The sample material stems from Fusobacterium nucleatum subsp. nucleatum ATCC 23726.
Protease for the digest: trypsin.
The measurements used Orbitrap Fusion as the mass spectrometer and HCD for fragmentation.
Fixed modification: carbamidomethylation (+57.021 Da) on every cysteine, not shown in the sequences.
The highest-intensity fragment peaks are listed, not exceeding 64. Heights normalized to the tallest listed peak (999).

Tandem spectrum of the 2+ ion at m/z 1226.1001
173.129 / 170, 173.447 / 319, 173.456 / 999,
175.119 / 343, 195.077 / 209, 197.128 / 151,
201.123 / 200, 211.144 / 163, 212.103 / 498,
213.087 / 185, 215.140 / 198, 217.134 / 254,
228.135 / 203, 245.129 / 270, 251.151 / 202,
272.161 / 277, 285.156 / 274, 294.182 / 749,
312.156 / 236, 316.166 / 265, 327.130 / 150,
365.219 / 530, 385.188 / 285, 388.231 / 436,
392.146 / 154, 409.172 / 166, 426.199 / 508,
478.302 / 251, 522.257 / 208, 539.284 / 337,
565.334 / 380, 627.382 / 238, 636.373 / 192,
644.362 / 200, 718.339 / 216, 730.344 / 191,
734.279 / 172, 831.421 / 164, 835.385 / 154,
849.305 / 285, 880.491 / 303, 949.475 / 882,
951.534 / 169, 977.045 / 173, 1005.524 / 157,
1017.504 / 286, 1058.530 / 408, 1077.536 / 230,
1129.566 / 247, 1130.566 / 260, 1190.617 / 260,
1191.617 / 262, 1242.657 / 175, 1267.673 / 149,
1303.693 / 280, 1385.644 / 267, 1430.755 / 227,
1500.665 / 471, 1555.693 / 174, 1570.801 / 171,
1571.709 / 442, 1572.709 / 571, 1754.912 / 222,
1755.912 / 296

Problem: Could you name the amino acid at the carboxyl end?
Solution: K = lysine.

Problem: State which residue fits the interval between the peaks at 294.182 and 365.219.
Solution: Observed difference: 71.037. Matching residue: alanine (A). Residue mass: 71.037.

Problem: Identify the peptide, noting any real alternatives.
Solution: NPDVLIDREMSDDAPFASLAFK
Conf.: confident, 99%

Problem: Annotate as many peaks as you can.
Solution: b2-NH3+ at 195.077, b2+ at 212.103, internal ASL at 272.161, y2+ at 294.182, internal PDV at 312.156, internal APF at 316.166, b3+ at 327.130, y3+ at 365.219, b4-NH3+ at 409.172, b4+ at 426.199, y4+ at 478.302, b5-NH3+ at 522.257, b5+ at 539.284, y5+ at 565.334, y6+ at 636.373, y8+ at 880.491, y9+ at 951.534, b12+ at 1385.644, b13+ at 1500.665, b14+ at 1571.709, b14+ isotope at 1572.709

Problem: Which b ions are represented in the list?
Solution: b2, b3, b4, b5, b12, b13 and b14.

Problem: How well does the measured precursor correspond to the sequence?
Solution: Referenced to the computed m/z of 1226.0967, the error is +2.8 ppm.

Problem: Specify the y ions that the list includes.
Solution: y2, y3, y4, y5, y6, y8 and y9.